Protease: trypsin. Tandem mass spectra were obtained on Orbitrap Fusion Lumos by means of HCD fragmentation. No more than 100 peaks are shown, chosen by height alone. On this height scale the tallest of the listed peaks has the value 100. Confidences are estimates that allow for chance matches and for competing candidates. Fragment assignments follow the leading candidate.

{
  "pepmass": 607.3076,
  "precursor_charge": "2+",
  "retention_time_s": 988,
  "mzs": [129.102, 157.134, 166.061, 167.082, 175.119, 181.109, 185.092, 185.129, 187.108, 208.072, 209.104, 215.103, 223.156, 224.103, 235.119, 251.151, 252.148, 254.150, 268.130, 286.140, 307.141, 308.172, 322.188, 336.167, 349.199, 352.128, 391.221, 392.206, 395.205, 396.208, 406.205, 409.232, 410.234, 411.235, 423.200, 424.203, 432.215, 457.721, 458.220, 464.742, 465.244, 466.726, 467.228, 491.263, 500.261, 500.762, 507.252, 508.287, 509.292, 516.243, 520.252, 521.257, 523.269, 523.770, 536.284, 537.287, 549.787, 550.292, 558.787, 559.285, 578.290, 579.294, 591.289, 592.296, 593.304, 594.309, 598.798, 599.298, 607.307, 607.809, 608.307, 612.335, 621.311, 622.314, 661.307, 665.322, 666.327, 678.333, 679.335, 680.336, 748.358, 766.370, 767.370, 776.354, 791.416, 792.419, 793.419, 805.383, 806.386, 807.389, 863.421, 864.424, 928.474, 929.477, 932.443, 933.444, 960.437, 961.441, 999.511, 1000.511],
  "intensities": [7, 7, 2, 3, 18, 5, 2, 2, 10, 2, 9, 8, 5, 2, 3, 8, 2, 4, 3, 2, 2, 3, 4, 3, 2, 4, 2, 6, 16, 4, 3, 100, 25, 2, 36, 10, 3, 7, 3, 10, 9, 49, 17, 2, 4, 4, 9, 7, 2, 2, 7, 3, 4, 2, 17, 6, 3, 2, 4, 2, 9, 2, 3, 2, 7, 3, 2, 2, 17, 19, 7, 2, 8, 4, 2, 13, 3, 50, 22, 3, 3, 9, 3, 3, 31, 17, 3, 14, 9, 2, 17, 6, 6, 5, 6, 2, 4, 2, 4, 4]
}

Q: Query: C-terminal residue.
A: R, that is, arginine.

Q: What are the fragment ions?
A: y1 = 175.12 | y3 = 409.23 | y5 = 621.31 | y6 = 678.33 | y7 = 791.42 | y8 = 928.47 | y8++ = 464.74 | y9 = 999.51 | y9++ = 500.26 | b2 = 215.10 | b3 = 286.14 | b4 = 423.20 | b5 = 536.28 | b6 = 593.30 | b8 = 805.38 | b10++ = 520.25 | y3-H2O = 391.22 | y3-NH3 = 392.21 | y6-NH3 = 661.31 | b3-H2O = 268.13 | a2 = 187.11 | a4 = 395.21 | a5 = 508.29 | parent-NH3++ = 598.80 | parent++ = 607.31 | int. AH-CO = 181.11 | int. AH = 209.10 | int. HL-CO = 223.16 | int. PH = 235.12 | int. HL = 251.15 | int. VAH = 308.17 | int. AHL = 322.19 | a4 isotope = 396.21 | y3 isotope = 410.23 | y3 2nd isotope = 411.24 | b4 isotope = 424.20 | y8++ isotope = 465.24 | y9++ isotope = 500.76 | a5 isotope = 509.29 | b5 isotope = 537.29 | b6 isotope = 594.31 | parent-NH3++ isotope = 599.30 | parent++ isotope = 607.81 | parent++ 2nd isotope = 608.31 | y5 isotope = 622.31 | y6 isotope = 679.34 | y6 2nd isotope = 680.34 | y7 isotope = 792.42 | y7 2nd isotope = 793.42 | b8 isotope = 806.39 | b8 2nd isotope = 807.39 | y8 isotope = 929.48 | y9 isotope = 1000.51

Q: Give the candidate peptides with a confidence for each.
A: DVAHLGPDPHR
Estimated confidence: 99%